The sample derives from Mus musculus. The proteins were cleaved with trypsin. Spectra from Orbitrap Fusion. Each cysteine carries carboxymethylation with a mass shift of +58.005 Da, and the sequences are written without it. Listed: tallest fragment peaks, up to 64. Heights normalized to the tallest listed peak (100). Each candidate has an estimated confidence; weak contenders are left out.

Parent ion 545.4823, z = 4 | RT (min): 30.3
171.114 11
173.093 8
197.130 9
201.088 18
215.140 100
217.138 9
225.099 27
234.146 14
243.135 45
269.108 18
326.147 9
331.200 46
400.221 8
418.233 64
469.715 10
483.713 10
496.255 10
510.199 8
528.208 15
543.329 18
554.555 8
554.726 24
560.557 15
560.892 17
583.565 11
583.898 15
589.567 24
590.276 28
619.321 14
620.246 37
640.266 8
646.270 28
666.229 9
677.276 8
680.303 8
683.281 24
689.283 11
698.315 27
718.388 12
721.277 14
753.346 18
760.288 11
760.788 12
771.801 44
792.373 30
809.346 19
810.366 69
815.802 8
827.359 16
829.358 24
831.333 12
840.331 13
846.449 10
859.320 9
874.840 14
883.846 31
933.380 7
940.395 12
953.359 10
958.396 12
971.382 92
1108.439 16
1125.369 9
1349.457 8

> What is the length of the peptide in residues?
It contains 20 residues.

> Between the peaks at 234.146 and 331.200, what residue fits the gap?
The spacing of 97.054 matches proline (P), whose residue mass is 97.053.

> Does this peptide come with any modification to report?
None to report.

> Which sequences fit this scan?
LEAVSHTSDMHCGYGDSPSK
Estimated confidence: 99%

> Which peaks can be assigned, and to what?
171.11: internal AV, 173.09: internal EA-CO, 201.09: internal EA, 215.14: a2, 225.10: internal SH, 234.15: y2, 243.14: b2, 269.11: internal MH, 326.15: internal SHT, 331.20: y3, 400.22: y4-H2O, 418.23: y4, 554.73: y10^2, 560.56: y15^3, 560.89: y15^3+i, 589.57: y16^3, 590.28: y6, 619.32: b6-H2O, 620.25: y11^2, 646.27: y18^3, 689.28: y19^3, 721.28: y13^2, 753.35: y7, 771.80: y14^2, 810.37: y8, 831.33: y15-H2O^2, 840.33: y15^2, 874.84: y16-H2O^2, 883.85: y16^2, 933.38: y17^2, 971.38: y9, 1108.44: y10

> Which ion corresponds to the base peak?
m/z 215.140 is assigned as a2, that is, the first 2 residues (LE), charge 1+, minus CO.

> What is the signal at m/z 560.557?
Identity of m/z 560.557: y15^3 - the last 15 residues (HTSDMHCGYGDSPSK), charge 3+.

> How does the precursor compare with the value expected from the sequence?
The calculated m/z equals 545.4821; accordingly, the error equals +0.3 ppm.